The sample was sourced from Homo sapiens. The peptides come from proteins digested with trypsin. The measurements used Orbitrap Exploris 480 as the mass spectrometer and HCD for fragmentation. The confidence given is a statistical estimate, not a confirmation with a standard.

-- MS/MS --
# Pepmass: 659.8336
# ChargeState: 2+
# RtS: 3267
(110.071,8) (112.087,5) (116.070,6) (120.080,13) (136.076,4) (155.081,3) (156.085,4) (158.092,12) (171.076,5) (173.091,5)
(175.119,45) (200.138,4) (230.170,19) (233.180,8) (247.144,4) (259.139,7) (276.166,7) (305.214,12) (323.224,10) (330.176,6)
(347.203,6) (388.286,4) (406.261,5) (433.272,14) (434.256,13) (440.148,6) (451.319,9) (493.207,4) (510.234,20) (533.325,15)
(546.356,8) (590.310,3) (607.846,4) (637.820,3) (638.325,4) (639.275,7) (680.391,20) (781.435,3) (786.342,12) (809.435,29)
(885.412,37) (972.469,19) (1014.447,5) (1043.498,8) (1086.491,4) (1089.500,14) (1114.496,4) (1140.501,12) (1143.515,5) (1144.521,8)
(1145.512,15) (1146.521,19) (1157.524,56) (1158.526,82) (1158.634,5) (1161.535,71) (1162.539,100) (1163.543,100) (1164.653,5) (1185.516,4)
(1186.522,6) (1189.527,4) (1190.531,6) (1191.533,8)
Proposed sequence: (tmtpro)-EVFEM(diox)ATR (confidence 90%)
Theoretical neutral mass: 1317.6559 Da | Precursor error: -2.5 ppm | Explained intensity: 32% | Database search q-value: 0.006 | Precursor neutral mass: 1317.653 Da | Residues the ladder does not order: none
Peaks accounted for: 175.119: y1, 276.166: y2, 347.203: y3, 510.234: y4, 639.275: y5, 786.342: y6, 885.412: y7, 434.256: b1, 533.325: b2, 680.391: b3, 809.435: b4, 972.469: b5, 1043.498: b6, 158.092: y1-NH3, 259.139: y2-NH3, 330.176: y3-NH3, 493.207: y4-NH3, 406.261: a1, 781.435: a4, 440.148: int. FEM(diox), 112.087: R-NH3 immonium, 120.080: F immonium, 305.214: cleaved tag